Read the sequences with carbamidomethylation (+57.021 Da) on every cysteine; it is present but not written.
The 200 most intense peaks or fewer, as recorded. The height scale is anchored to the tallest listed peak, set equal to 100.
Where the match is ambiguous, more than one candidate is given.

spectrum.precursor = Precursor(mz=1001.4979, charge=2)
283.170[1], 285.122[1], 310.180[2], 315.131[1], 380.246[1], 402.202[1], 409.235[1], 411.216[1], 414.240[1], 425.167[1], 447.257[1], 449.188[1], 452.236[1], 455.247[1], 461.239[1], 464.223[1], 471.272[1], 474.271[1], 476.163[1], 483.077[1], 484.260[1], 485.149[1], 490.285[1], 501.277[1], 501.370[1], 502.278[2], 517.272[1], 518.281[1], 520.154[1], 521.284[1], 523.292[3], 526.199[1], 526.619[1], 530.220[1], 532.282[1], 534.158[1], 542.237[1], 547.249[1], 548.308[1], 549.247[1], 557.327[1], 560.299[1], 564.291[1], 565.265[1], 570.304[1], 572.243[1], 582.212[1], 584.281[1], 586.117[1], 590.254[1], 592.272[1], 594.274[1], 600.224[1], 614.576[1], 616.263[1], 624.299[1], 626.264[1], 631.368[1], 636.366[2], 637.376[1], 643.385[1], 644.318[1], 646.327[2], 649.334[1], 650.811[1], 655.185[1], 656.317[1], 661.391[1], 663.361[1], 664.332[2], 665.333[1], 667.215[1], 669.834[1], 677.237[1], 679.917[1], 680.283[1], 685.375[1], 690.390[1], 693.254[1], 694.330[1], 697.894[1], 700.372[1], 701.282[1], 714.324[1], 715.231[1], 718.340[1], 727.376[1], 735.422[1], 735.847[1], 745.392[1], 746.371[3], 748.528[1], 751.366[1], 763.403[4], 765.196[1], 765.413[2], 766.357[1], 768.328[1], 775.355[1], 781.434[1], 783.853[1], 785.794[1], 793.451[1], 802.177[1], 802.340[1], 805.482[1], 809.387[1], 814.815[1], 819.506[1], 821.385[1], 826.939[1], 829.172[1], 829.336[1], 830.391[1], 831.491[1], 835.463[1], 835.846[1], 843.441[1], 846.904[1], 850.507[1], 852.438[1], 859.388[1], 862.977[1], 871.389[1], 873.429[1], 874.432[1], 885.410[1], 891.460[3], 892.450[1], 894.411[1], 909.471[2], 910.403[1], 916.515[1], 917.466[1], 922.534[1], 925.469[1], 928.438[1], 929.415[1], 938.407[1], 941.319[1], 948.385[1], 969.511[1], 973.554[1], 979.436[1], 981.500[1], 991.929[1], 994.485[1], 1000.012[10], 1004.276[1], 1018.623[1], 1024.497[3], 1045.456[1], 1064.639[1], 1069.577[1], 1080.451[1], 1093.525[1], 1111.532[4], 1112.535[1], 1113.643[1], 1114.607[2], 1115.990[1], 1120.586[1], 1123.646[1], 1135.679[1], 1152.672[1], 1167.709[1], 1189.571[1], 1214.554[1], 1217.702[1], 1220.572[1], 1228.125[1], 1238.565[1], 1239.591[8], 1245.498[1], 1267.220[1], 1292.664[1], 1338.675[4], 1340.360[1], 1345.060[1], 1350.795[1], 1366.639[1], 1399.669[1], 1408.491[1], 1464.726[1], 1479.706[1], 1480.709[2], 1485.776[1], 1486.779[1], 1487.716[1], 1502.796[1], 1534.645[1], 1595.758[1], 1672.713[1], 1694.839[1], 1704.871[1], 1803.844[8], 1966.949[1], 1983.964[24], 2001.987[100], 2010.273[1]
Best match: VVTNSYVQSDGSEINVYK (prob. 99%)
Modifications: none
Precursor mass error: +6.1 ppm
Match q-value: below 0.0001
Order not shown by the fragments: T3-N4, N15-V16, Y17-K18
Marked peaks:
- y(2), 310.180
- VTNS internal, 402.202
- b(4), 414.240
- y(4), 523.292
- y(5), 636.366
- b(6)-H2O, 646.327
- b(6), 664.332
- b(6) iso1, 665.333
- y(12)^2+, 669.834
- b(7)-H2O, 745.392
- b(7)-NH3, 746.371
- y(13)^2+, 751.366
- b(7), 763.403
- y(6), 765.413
- y(7), 852.438
- b(8), 891.460
- y(8)-NH3, 892.450
- y(8), 909.471
- y(9), 1024.497
- b(10), 1093.525
- y(10), 1111.532
- y(10) iso1, 1112.535
- y(11), 1239.591
- y(12), 1338.675
- b(14), 1479.706
- y(16), 1803.844
- precursor, 2001.987

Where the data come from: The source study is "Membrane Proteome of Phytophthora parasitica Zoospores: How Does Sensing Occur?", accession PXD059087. The analysed material came from Phytophthora nicotianae. Experimental condition: material: zoospore flagella membrane fraction; time: zoospore stage; medium: V8 liquid medium, then 2% water agar for 7 days, zoospores released in water; extract: membrane-enriched (Mem-PER), SDS-PAGE gel band in-gel tryptic digest. The protease here was trypsin. The instrument used was timsTOF Pro.